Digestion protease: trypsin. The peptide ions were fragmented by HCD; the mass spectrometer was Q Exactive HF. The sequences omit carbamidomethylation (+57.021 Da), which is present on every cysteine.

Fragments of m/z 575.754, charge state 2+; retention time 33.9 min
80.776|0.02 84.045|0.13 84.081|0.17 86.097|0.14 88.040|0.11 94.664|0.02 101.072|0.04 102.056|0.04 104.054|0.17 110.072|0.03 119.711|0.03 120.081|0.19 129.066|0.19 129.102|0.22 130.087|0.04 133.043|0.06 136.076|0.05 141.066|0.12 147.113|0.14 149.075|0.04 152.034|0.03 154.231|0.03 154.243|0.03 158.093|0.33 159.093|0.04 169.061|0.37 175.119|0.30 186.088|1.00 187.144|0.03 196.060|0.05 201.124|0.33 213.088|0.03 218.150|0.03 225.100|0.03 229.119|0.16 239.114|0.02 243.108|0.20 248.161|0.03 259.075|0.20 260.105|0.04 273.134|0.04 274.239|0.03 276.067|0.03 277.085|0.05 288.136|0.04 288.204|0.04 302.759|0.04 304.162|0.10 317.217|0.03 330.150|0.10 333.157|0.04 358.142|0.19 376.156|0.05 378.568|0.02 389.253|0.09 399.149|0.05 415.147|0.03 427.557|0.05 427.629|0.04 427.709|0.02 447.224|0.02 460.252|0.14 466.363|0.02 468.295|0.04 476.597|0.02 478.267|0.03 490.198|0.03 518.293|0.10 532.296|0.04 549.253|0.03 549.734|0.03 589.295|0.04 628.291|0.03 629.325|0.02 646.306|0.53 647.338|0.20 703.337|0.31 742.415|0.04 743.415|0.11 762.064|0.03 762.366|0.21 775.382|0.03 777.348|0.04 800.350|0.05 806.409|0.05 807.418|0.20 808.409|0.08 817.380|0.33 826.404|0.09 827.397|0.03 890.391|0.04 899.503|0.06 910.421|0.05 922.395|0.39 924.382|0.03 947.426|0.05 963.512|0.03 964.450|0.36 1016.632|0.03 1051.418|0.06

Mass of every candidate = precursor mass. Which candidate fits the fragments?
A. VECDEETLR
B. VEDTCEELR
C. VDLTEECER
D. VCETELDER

Option A. Looking at matched b and y ions, we get 8 for A, 5 for B, 3 for C and 6 for D.

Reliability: confident, 99%
Ion assignments: 84.05 (imm. E-H2O), 86.10 (imm. L/I), 88.04 (imm. D), 102.06 (imm. E), 133.04 (imm. C(cam)), 158.09 (y1-NH3), 175.12 (y1), 201.12 (a2), 229.12 (b2), 288.20 (y2), 389.25 (y3), 518.29 (y4), 629.33 (y5-H2O), 647.34 (y5), 762.37 (y6), 922.40 (y7)
Apparently also in the isolation window: EM(+15.99)VMPGEDTK, charge 2, m/z 576.75; its peaks: 147.11 (y1), 248.16 (y2), 277.09 (b2), 376.16 (b3), 549.25 (y5), 646.31 (y6), 777.35 (y7)